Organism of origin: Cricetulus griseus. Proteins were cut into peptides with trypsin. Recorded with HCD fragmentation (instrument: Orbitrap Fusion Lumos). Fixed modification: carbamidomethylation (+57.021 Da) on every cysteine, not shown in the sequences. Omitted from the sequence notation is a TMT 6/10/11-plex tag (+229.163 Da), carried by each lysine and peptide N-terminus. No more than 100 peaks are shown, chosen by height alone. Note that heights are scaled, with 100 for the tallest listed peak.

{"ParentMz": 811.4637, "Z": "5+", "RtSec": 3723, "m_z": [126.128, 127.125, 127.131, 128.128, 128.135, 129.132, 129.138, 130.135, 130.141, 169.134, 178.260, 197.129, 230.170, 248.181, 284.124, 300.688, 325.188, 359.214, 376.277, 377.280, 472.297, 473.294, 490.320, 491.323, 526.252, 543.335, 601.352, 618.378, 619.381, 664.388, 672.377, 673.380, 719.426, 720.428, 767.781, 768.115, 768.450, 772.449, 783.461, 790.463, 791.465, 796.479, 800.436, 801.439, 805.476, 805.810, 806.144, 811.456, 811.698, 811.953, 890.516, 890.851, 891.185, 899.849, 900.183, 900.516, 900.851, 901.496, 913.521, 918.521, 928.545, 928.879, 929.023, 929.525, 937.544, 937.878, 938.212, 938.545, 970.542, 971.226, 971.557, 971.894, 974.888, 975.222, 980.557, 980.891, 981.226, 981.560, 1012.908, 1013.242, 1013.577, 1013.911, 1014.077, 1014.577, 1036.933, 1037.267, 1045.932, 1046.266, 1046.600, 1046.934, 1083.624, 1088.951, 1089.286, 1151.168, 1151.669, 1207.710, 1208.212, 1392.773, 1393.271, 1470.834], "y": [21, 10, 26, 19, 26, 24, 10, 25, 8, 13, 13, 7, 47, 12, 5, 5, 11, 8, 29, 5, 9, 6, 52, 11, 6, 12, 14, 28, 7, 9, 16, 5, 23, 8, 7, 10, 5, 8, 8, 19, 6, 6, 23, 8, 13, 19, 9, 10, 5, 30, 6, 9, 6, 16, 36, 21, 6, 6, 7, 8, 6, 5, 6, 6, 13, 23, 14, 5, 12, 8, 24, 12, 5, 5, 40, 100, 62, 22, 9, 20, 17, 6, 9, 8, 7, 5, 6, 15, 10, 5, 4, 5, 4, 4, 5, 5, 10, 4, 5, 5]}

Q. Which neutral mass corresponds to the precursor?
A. The neutral mass is 4052.282 Da, from (m/z − 1.00728) × 5.

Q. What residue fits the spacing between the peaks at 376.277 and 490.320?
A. Subtraction gives 114.043, which matches the residue mass of asparagine (N) (114.043).

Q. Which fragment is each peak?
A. reporter ion (126.13) | reporter ion (127.13) | reporter ion (127.13) | reporter ion (128.13) | reporter ion (128.14) | reporter ion (129.13) | reporter ion (129.14) | reporter ion (130.14) | reporter ion (130.14) | internal-PV-CO (169.13) | internal-PV (197.13) | tag ion (230.17) | internal-PGE (284.12) | internal-PVQ (325.19) | b1 (359.21) | y1 (376.28) | y1 isotope (377.28) | b2 (472.30) | y2-NH3 (473.29) | y2 (490.32) | y2 isotope (491.32) | internal-PGELE (526.25) | b3 (543.34) | y3-NH3 (601.35) | y3 (618.38) | y3 isotope (619.38) | b4 (672.38) | b4 isotope (673.38) | y4 (719.43) | y4 isotope (720.43) | b15^3+ (767.78) | b15^3+ isotope (768.12) | b15^3+ 2nd isotope (768.45) | y5-H2O (772.45) | y5 (790.46) | y5 isotope (791.47) | b5 (800.44) | b5 isotope (801.44) | b16^3+ (805.48) | b16^3+ isotope (805.81) | b16^3+ 2nd isotope (806.14) | b19^3+ (899.85) | b19^3+ isotope (900.18) | b19^3+ 2nd isotope (900.52) | b19^3+ 3rd isotope (900.85) | y6-NH3 (901.50) | b6 (913.52) | y6 (918.52) | b20^3+ (937.54) | b20^3+ isotope (937.88) | b20^3+ 2nd isotope (938.21) | b20^3+ 3rd isotope (938.55) | b7 (970.54) | b21^3+ (980.56) | b21^3+ isotope (980.89) | b21^3+ 2nd isotope (981.23) | b21^3+ 3rd isotope (981.56) | b22^3+ (1012.91) | b22^3+ isotope (1013.24) | b22^3+ 2nd isotope (1013.58) | b22^3+ 3rd isotope (1013.91) | precursor^4+ (1014.08) | b23^3+ (1045.93) | b23^3+ isotope (1046.27) | b23^3+ 2nd isotope (1046.60) | b23^3+ 3rd isotope (1046.93) | b8 (1083.62) | b15^2+ (1151.17) | b15^2+ isotope (1151.67) | b16^2+ (1207.71) | b16^2+ isotope (1208.21)

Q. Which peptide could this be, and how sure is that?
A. ELAEQLGLSTGEKEKLPGELEPVQATQNK
Confidence: 0.99

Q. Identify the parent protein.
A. Eukaryotic translation initiation factor 3 subunit G (Eif3g, G3H6E1), residues 181 to 209 (other genes whose proteins hold it: 1).

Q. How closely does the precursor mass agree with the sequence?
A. The theoretical value, m/z 811.4636, yields a relative error of +0.1 ppm.

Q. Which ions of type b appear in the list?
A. b1, b2, b3, b4, b5, b6, b7, b8, b15, b16, b19, b20, b21, b22 and b23.

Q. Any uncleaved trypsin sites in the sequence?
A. 2, namely after K13 and K15.